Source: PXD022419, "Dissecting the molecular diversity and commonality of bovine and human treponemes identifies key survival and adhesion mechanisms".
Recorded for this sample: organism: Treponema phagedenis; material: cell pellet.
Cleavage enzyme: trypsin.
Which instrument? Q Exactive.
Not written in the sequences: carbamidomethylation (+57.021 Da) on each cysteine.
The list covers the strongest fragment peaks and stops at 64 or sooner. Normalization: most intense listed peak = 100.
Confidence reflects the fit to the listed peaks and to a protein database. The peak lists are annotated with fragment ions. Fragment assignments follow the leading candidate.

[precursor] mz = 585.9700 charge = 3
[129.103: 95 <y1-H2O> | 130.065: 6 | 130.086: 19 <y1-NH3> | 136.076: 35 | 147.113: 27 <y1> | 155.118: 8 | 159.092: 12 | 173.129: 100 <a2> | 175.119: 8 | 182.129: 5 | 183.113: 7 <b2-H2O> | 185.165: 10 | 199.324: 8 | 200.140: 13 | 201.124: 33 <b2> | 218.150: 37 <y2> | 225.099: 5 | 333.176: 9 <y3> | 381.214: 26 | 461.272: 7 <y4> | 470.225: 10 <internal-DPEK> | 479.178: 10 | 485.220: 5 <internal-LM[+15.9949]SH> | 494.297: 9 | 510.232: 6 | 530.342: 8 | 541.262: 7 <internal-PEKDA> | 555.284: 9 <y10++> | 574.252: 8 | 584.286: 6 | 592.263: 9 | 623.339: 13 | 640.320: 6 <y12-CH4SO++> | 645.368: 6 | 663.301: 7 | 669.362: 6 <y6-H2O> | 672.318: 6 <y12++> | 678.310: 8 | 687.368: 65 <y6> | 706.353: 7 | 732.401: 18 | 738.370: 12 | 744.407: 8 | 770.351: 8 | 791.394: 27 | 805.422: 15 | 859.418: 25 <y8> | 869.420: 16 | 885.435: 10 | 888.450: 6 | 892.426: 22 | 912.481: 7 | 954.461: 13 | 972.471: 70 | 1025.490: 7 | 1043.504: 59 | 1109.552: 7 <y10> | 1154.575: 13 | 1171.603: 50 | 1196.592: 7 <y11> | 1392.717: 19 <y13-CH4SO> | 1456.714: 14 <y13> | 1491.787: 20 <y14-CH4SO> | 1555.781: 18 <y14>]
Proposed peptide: SLVLM[+15.9949]SHLGDPEKDAK
How sure: firm, 99%
Mods: oxidation on M5
Chemical formula: C75H126N20O26S
Calculated mass: 1754.8873 Da
Backbone bonds with an ion: 11 of 15
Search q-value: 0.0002
Residues the ladder does not order: S1-L2, H7-L8, G9-D10, P11-E12
Apparently also in the isolation window: KASFDELYAK, charge 2, m/z 586.30; its peaks: 200.140 b2, 381.214 y3, 494.297 y4, 623.339 y5, 678.310 b6, 738.370 y6, 791.394 b7, 885.435 y7, 954.461 b8, 972.471 y8, 1025.490 b9, 1043.504 y9